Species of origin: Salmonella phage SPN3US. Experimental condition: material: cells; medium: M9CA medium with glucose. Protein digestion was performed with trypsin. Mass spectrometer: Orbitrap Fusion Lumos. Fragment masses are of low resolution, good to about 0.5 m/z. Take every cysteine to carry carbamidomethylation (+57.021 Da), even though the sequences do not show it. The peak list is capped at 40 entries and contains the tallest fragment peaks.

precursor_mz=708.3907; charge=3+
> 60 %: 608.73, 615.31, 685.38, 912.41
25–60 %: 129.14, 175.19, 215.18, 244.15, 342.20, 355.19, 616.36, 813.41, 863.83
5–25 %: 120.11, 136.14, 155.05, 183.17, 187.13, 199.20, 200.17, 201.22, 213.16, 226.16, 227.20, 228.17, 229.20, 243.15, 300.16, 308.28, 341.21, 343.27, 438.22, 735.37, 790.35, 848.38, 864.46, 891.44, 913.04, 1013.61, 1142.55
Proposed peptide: ADLPGAETILESIKPAGVVSR (0.90)
Elemental formula: C93H159N25O31
Precursor error: -6.2 ppm
Explained intensity: 44%
Cleavages seen: 9 of 20
Stretches of unproven order: A1-D2, G5-E7, T8-L10, S12-I13, P15-S20
Marked peaks:
y1: 175.19
y7: 685.38
y8: 813.41
y10: 1013.61
y11: 1142.55
y14^2: 735.37
y17^2: 863.83
y18^2: 912.41
y18^3: 608.73
b2: 187.13
b3: 300.16
b4^2: 199.20
y2-H2O: 244.15